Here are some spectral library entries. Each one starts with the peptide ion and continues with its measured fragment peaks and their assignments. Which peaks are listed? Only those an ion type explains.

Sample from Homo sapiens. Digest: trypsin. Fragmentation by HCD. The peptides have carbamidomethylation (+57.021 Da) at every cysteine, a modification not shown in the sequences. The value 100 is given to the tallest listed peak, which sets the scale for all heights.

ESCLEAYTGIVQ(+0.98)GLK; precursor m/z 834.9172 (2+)
102.0559	12	a1
129.1031	15	y1-H2O
130.0871	11	y1-NH3
133.0439	53	immonium C(cam)
136.0765	9	immonium Y
147.1137	22	y1
185.1661	40	internal IV-CO
187.0729	10	internal Q(+0.98)G
189.0882	5	a2
199.0723	11	b2-H2O
201.0880	4	internal EA
201.1245	9	internal VQ(+0.98)-CO
213.1617	12	internal IV
215.1402	6	internal LE-CO
217.0835	5	b2
229.1195	4	internal VQ(+0.98)
243.1345	18	internal LE
246.1286	20	internal CL-CO
248.0715	10	internal SC
260.1990	3	y2
272.1617	4	internal TGI
274.1236	17	internal CL
286.1414	5	internal VQ(+0.98)G
314.1730	7	internal LEA
317.2204	26	y3
359.1040	100	b3-H2O
361.1558	6	internal SCL
377.1147	38	b3
403.1670	17	internal CLE
428.2552	6	y4-H2O
446.2632	23	y4
462.2027	5	a4
472.1894	24	b4-H2O
490.1992	9	b4
545.3328	25	y5
601.2289	12	b5-H2O
658.4156	4	y6
672.2661	9	b6-H2O
690.2773	5	b6
715.4385	32	y7
816.4914	48	y8
979.5518	69	y9
1050.5896	79	y10
1161.6251	7	y11-H2O
1179.6335	49	y11
1292.7178	16	y12
Match probability: 0.99